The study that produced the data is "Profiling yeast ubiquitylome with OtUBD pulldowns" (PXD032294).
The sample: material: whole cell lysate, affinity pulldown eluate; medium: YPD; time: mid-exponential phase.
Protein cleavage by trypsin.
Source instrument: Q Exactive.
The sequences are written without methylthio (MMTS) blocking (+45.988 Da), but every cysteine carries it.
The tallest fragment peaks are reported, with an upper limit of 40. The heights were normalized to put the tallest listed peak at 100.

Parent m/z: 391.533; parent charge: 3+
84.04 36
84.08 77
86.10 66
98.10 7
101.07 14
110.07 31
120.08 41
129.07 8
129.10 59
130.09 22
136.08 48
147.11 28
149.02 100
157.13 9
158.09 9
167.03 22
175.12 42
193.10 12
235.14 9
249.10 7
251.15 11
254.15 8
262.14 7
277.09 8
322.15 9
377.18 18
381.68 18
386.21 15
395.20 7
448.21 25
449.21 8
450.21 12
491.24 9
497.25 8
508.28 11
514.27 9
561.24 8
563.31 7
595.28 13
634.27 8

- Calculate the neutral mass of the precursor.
  The neutral mass is 1171.577 Da, from (m/z − 1.00728) × 3.

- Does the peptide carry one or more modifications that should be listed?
  Affirmative: oxidation on M9.

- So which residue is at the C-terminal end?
  R, that is, arginine.

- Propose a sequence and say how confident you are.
  LHGSLSQQM(+15.99)R
Confidence in the match: 99%

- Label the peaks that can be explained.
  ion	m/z
y1 +R	175.12
y2 +M(+15.99)	322.15
y3 +Q	450.21
b2 +LH	251.15
b4 +GS	395.20
b5 +L	508.28
y1-NH3	158.09
y3-CH4SO	386.21
y4-CH4SO	514.27
y4-NH3	561.24
imm. Q-NH3	84.04
imm. L/I	86.10
imm. Q	101.07
imm. H	110.07